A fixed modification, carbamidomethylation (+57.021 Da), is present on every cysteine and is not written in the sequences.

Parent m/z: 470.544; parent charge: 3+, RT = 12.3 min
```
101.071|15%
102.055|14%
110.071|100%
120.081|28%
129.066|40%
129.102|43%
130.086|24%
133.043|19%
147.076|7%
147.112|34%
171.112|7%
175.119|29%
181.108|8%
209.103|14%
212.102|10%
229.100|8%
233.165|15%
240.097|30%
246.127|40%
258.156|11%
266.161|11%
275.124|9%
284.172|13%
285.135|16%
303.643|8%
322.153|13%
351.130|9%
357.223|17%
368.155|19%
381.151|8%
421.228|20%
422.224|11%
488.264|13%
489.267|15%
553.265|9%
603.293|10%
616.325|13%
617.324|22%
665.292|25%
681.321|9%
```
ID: IFHAGDCGMHHK
Assignment confidence: 90%
PTMs: only the fixed ones
Theoretical neutral mass: 1408.6129 Da
Intensity explained: 41%
Protein: Alpha-1,6-mannosyl-glycoprotein 2-beta-N-acetylglucosaminyltransferase (MGAT2, Q10469)
Order not fixed by the main ion series: I1-M9
Peak labels:
ion	m/z
immonium H	110.07
immonium F	120.08
y_1-H2O	129.10
y_1-NH3	130.09
immonium C(cam)	133.04
y_1	147.11
a_2	233.17
y_2-H2O	266.16
y_2	284.17
internal HAGD	381.15
y_3	421.23

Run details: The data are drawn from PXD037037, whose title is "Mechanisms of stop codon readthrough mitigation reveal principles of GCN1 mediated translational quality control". Species listed for the study: Caenorhabditis elegans and Homo sapiens. Proteolysis: trypsin. Tandem mass spectra were obtained on Q Exactive HF by means of HCD fragmentation.